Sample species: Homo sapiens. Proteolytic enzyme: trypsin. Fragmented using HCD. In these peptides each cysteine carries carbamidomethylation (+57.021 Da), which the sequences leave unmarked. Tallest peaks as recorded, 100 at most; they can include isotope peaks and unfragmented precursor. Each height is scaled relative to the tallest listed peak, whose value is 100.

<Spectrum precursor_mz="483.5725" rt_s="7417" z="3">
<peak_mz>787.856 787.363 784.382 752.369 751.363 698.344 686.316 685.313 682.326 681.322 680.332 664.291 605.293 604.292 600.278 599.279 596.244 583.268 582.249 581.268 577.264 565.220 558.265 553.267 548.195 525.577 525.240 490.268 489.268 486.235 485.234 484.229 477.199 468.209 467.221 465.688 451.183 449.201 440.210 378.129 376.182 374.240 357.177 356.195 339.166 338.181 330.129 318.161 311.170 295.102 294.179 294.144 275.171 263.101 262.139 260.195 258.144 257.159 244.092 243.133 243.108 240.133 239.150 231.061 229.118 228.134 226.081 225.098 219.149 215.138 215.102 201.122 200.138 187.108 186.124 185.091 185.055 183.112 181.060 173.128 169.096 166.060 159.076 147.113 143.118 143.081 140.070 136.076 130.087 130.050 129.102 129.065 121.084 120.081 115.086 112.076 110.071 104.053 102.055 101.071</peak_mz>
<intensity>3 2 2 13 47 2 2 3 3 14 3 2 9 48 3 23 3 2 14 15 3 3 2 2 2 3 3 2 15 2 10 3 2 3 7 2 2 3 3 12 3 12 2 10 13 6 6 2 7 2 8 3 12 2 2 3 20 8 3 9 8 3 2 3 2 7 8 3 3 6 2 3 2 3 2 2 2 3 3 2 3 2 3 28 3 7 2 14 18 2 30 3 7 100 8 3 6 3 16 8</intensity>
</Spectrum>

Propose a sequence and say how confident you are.
QNLENVFDDVQK (confident, 99%)

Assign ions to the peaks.
120.081 F immonium
604.292 y5
751.363 y6
129.102 y1-H2O
147.113 y1
599.279 b5
258.144 y2-NH3
130.087 y1-NH3
102.055 E immonium
489.268 y4
581.268 b5-H2O
582.249 b5-NH3
681.322 b6-NH3
339.166 b3-NH3
752.369 y6 13C
378.129 internal FDD
374.240 y3
275.171 y2
356.195 b3
485.234 b4
605.293 y5 13C
243.133 internal LE
243.108 b2
101.071 a1
226.081 b2-NH3
257.159 y2-H2O
228.134 internal NL
467.221 b4-H2O
121.084 F immonium 13C
215.138 internal LE-CO
338.181 b3-H2O
330.129 internal DDV
680.332 b6-H2O
468.209 b4-NH3
225.098 b2-H2O
187.108 internal DV-CO
244.092 internal EN
600.278 b5 13C
682.326 b6-NH3 13C
376.182 y6^2
231.061 internal DD
357.177 internal NLE
477.199 internal VFDD
698.344 b6
200.138 internal NL-CO
486.235 b4 13C
490.268 y4 13C
263.101 internal FD
215.102 internal DV

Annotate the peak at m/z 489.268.
The ion at m/z 489.268 is y4, corresponding to the last 4 residues (DVQK), charge 1+.

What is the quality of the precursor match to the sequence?
The m/z calculates to 483.5721, so the error is +0.9 ppm.

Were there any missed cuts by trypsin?
There are none.

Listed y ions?
y1, y2, y3, y4, y5 and y6.